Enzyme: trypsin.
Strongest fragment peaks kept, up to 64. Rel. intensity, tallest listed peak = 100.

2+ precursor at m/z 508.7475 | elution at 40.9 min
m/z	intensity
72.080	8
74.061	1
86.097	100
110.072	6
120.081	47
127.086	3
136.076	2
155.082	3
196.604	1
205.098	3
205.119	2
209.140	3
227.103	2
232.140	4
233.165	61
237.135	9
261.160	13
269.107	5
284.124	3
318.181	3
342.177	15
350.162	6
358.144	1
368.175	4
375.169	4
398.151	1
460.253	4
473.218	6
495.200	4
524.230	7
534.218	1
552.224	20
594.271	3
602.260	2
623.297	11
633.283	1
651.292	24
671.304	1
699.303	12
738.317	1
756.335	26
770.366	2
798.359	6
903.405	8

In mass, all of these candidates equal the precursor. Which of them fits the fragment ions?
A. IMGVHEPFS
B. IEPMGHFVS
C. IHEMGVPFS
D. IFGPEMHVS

D (IFGPEMHVS). Count of matched b and y ions: 1 for A, 2 for B, 1 for C and 9 for D.

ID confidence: 0.99
Assignments:
immonium V: 72.080
immonium L/I: 86.097
immonium H: 110.072
immonium F: 120.081
int GP-CO: 127.086
int GP: 155.082
int FG: 205.098
y2: 205.119
int HV-CO: 209.140
int PE: 227.103
a2: 233.165
int HV: 237.135
b2: 261.160
int MH: 269.107
int GPE: 284.124
b3: 318.181
y3: 342.177
y6++: 350.162
int PEM: 358.144
int MHV: 368.175
int EMH: 398.151
y4: 473.218
int PEMH: 495.200
int PEMHV: 594.271
y5: 602.260
y7: 756.335
y8: 903.405